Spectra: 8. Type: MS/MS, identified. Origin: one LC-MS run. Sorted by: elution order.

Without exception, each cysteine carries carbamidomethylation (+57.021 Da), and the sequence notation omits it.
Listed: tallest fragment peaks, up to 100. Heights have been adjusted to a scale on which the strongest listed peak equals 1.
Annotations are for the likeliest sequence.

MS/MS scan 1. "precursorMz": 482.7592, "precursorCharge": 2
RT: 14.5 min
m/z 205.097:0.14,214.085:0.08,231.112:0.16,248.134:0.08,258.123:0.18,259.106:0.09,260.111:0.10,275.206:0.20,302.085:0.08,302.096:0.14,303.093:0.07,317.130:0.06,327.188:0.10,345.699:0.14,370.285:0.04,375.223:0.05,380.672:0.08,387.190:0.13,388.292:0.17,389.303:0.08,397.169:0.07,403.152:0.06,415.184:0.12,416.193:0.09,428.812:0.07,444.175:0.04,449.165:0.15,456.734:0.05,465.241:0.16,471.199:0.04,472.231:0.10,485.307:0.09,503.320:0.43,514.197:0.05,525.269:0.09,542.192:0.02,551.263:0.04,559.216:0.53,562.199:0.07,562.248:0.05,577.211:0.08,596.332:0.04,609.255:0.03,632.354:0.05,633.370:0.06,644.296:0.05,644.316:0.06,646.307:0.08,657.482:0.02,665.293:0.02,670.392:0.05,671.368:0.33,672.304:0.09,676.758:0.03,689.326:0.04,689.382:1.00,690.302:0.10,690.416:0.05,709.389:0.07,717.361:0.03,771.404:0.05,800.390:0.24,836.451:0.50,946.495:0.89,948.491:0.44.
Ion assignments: 275.21 [y(2) +KK] | 388.29 [y(3) +L] | 503.32 [y(4) +D] | 632.35 [y(5) +E] | 689.38 [y(6) +G] | 836.45 [y(7) +F] | 690.30 [b(6)] | 485.31 [y(4)-H2O] | 671.37 [y(6)-H2O] | 258.12 [b(2)-H2O] | 259.11 [b(2)-NH3] | 559.22 [b(5)-H2O] | 672.30 [b(6)-H2O] | 800.39 [b(7)-H2O] | 248.13 [a(2)] | 205.10 [internal FG] | 302.10 [internal GED] | 415.18 [internal GEDL] | 449.17 [internal FGED]
Leading candidate: QFGEDLKK
Estimated confidence: confident, 99%
Alternatives: none
PTMs: none | Cleavages seen: 6 of 7 | Species: Flavobacterium johnsoniae

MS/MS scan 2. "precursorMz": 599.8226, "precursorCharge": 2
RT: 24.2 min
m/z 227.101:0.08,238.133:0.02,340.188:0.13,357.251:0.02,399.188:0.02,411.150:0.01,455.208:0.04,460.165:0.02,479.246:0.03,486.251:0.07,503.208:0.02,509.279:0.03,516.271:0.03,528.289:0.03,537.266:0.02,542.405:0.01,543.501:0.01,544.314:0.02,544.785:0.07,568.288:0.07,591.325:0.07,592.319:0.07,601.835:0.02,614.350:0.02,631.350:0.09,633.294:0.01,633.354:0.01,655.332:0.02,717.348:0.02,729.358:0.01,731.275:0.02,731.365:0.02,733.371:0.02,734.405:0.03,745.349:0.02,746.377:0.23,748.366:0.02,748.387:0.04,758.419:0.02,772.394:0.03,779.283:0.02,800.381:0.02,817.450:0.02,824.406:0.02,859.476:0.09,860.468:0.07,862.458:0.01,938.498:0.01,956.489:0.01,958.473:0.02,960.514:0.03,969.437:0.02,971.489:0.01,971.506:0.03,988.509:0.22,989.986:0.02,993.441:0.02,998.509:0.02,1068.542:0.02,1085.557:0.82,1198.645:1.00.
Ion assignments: 544.31 [y(5)] | 631.35 [y(6) +S] | 746.38 [y(7) +D] | 859.48 [y(8) +L] | 988.51 [y(9) +E] | 1085.56 [y(10) +P] | 340.19 [b(3) +LPE] | 568.29 [b(5) +LD] | 655.33 [b(6) +S] | 729.36 [y(7)-NH3] | 971.49 [y(9)-NH3] | 486.25 [y(9)-NH3++] | 1068.54 [y(10)-NH3] | 1198.65 [precursor] | 227.10 [internal PE]
Leading candidate: LPELDSSGRPK
Estimated confidence: confident, 99%
Alternatives: none
PTMs: none | Cleavages seen: 6 of 10 | Species: Flavobacterium johnsoniae

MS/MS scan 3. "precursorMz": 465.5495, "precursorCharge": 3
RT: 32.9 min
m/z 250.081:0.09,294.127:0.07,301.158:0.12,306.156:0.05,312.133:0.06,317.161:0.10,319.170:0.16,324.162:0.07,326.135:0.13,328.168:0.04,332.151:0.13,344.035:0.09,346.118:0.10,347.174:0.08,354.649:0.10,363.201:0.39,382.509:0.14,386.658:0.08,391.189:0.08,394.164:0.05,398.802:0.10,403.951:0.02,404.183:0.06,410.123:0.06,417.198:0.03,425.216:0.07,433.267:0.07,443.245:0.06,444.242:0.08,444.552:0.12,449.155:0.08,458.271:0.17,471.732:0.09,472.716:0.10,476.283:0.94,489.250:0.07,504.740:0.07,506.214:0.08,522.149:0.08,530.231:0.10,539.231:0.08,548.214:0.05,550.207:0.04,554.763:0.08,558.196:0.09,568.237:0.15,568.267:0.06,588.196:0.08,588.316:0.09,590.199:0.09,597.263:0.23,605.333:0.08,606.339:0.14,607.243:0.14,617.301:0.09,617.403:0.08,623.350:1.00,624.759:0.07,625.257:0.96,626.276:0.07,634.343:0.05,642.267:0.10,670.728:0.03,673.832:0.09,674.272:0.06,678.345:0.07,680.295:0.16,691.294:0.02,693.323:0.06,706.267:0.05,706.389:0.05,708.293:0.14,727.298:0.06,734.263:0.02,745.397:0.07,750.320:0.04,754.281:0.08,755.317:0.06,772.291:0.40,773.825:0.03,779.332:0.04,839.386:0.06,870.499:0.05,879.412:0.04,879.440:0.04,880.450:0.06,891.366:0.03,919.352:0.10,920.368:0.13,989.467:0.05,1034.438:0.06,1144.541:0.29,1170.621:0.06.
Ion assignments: 363.20 [y(3) +TSR] | 476.28 [y(4) +L] | 623.35 [y(5) +F] | 324.16 [b(3) +SVH] | 568.24 [b(5) +ED] | 625.26 [b(6) +G] | 772.29 [b(7) +M[Oxidation]] | 919.35 [b(8) +F] | 458.27 [y(4)-H2O] | 605.33 [y(5)-H2O] | 706.39 [y(6)-CH4SO] | 1144.54 [y(10)-CH4SO] | 306.16 [b(3)-H2O] | 607.24 [b(6)-H2O] | 708.29 [b(7)-CH4SO] | 754.28 [b(7)-H2O] | 597.26 [a(6)] | 891.37 [a(8)]
Leading candidate: SVHEDGM[Oxidation]FLTSR
Estimated confidence: confident, 99%
Alternatives: none
PTMs: oxidation on M7 | Cleavages seen: 6 of 11 | Species: Flavobacterium johnsoniae

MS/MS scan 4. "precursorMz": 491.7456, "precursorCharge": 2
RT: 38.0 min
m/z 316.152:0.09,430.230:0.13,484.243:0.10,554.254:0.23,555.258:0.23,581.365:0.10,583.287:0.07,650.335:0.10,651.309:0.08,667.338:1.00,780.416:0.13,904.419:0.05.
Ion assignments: 554.25 [y(4)] | 667.34 [y(5) +L] | 780.42 [y(6) +I] | 316.15 [b(3) +SDI]
Leading candidate: SDILESYR
Estimated confidence: fairly confident, 90%
Alternatives: none
PTMs: none | Cleavages seen: 3 of 7 | Species: Flavobacterium johnsoniae

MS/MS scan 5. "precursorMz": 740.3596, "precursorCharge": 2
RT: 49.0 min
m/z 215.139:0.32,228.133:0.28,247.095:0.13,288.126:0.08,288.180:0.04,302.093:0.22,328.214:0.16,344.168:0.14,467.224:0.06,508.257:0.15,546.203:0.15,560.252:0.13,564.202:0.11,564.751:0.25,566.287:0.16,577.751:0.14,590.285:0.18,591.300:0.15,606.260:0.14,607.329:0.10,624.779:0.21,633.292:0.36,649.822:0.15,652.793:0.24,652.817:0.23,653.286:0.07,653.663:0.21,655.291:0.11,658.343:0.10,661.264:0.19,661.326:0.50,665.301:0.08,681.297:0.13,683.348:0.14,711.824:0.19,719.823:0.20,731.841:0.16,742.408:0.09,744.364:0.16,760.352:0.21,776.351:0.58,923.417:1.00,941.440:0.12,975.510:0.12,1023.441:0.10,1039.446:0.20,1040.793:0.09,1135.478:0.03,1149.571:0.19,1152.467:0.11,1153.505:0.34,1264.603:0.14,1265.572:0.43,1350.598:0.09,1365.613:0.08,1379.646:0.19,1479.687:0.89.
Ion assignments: 590.29 [y(6)] | 661.33 [y(7) +A] | 776.35 [y(8) +D] | 923.42 [y(9) +F] | 1265.57 [y(12) +LND] | 633.29 [y(12)++] | 215.14 [b(2) +TI] | 1135.48 [y(11)-NH3] | 624.78 [y(12)-NH3++] | 731.84 [precursor-NH3++]
Leading candidate: TILNDFDANGSGQK
Estimated confidence: fairly confident, 90%
Alternatives: none
PTMs: none | Cleavages seen: 5 of 13 | Species: Flavobacterium johnsoniae

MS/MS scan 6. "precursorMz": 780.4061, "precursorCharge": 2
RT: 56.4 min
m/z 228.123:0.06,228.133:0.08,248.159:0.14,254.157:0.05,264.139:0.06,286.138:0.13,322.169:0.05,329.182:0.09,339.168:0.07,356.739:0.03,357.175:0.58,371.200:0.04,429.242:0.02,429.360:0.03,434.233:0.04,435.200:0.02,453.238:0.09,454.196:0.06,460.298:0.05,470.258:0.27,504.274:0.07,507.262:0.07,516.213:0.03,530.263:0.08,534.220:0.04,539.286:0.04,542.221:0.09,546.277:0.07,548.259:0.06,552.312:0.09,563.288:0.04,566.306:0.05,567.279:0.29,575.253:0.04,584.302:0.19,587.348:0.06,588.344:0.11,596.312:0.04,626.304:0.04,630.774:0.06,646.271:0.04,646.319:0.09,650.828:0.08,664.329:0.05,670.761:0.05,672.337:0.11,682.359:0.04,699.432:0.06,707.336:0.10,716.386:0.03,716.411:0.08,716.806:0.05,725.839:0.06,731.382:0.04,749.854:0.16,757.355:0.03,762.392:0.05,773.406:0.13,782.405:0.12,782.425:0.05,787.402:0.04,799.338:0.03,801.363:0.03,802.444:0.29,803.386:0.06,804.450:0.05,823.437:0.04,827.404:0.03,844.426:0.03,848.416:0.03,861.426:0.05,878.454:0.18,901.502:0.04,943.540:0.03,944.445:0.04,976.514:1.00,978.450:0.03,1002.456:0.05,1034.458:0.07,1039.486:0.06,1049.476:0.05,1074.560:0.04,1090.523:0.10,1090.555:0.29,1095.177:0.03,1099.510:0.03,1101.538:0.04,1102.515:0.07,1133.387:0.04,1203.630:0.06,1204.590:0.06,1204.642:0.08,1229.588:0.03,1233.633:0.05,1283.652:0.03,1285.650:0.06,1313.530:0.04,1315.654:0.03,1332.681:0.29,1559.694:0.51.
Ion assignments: 587.35 [y(5)] | 716.39 [y(6) +E] | 976.51 [y(8) +PY] | 1090.56 [y(9) +N] | 1203.63 [y(10) +L] | 1332.68 [y(11) +E] | 228.13 [b(2) +NL] | 357.18 [b(3) +E] | 470.26 [b(4) +L] | 584.30 [b(5) +N] | 844.43 [b(7) +PY] | 1101.54 [b(9) +EQ] | 1229.59 [b(10) +Q] | 1315.65 [y(11)-NH3] | 339.17 [b(3)-H2O] | 453.24 [b(4)-NH3] | 567.28 [b(5)-NH3] | 664.33 [b(6)-NH3] | 827.40 [b(7)-NH3] | 329.18 [a(3)] | 1204.64 [y(10) 13C]
Leading candidate: NLELNPYEQQIAK
Estimated confidence: confident, 99%
Alternatives: none
PTMs: none | Cleavages seen: 8 of 12

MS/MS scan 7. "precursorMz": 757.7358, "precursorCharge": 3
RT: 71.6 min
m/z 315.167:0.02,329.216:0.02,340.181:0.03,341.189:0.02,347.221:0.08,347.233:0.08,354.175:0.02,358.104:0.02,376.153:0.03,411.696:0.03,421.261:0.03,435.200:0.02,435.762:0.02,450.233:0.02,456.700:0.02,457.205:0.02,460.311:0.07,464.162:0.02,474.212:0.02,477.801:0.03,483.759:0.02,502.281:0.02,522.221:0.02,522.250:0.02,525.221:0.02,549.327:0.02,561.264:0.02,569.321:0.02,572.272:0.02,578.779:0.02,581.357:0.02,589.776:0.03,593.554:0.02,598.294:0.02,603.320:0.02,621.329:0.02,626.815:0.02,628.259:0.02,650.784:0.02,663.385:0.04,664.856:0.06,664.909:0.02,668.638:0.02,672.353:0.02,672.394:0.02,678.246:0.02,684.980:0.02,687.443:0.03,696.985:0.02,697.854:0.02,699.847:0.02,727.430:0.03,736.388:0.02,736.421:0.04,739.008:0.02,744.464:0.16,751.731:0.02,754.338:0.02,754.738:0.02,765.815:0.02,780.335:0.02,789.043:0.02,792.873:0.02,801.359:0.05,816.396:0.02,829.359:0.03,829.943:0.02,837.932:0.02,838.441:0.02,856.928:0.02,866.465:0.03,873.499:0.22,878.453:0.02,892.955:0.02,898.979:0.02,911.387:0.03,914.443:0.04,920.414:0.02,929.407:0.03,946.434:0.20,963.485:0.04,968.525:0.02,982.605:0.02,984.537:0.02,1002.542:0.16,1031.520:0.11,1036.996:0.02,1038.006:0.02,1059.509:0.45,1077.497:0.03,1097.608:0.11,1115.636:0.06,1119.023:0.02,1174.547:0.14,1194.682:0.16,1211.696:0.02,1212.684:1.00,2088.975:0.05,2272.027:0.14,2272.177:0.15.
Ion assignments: 347.23 [y(3) +ISK] | 460.31 [y(4) +I] | 687.44 [y(6) +QV] | 744.46 [y(7) +G] | 873.50 [y(8) +E] | 1002.54 [y(9) +E] | 1115.64 [y(10) +L] | 1212.68 [y(11) +P] | 663.39 [y(12)++ +I] | 946.43 [b(8)] | 1059.51 [b(9) +I] | 578.78 [b(10)++ +P] | 699.85 [b(12)++ +LE] | 792.87 [b(14)++ +EG] | 856.93 [b(15)++ +Q] | 727.43 [y(7)-NH3] | 984.54 [y(9)-H2O] | 1097.61 [y(10)-H2O] | 1194.68 [y(11)-H2O] | 340.18 [b(3)-NH3] | 929.41 [b(8)-NH3] | 626.82 [b(11)-NH3++] | 329.22 [a(3)] | 1031.52 [a(9)] | 751.73 [precursor-H2O+++] | 315.17 [internal SNI]
Leading candidate: DKIQEMSNIPLEEGQVIISK
Estimated confidence: confident, 99%
Alternatives: none
PTMs: none | Cleavages seen: 10 of 19 | Species: Flavobacterium johnsoniae

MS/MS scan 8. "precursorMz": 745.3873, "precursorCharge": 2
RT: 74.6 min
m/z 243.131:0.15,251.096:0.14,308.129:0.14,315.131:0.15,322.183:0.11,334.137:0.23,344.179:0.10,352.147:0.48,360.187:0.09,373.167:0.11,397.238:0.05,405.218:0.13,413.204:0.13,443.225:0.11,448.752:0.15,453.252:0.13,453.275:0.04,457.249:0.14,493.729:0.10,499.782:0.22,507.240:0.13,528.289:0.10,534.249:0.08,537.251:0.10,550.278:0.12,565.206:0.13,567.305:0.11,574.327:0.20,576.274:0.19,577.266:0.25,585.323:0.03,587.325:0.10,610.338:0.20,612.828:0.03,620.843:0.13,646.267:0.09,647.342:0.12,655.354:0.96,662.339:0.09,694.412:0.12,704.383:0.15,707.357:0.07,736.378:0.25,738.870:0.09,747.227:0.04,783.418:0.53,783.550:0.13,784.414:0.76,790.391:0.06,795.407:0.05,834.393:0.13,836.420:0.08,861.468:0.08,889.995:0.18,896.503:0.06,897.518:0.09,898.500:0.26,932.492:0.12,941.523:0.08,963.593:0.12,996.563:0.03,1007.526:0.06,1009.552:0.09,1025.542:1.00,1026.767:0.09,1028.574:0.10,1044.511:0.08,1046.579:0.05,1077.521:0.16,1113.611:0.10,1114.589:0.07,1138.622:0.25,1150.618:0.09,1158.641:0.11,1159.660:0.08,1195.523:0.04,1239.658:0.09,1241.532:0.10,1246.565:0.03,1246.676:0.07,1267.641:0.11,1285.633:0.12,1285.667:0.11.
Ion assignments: 322.18 [y(2) +FR] | 655.35 [y(5) +YIG] | 783.42 [y(6) +Q] | 896.50 [y(7) +I] | 448.75 [y(7)++] | 1025.54 [y(8) +E] | 1138.62 [y(9) +I] | 1239.66 [y(10) +T] | 352.15 [b(3) +SYT] | 707.36 [b(6) +IEI] | 1007.53 [y(8)-H2O] | 334.14 [b(3)-H2O] | 576.27 [b(5)-H2O] | 736.38 [precursor-H2O++] | 344.18 [internal TIE] | 507.24 [internal YTIE]
Leading candidate: SYTIEIQYIGFR
Estimated confidence: confident, 99%
Alternatives: none
PTMs: none | Cleavages seen: 7 of 11

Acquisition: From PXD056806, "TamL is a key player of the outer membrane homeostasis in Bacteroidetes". Species: Flavobacterium johnsoniae. Sample conditions: medium: CYE medium. Protein digestion was performed with trypsin. Data acquired on timsTOF Pro.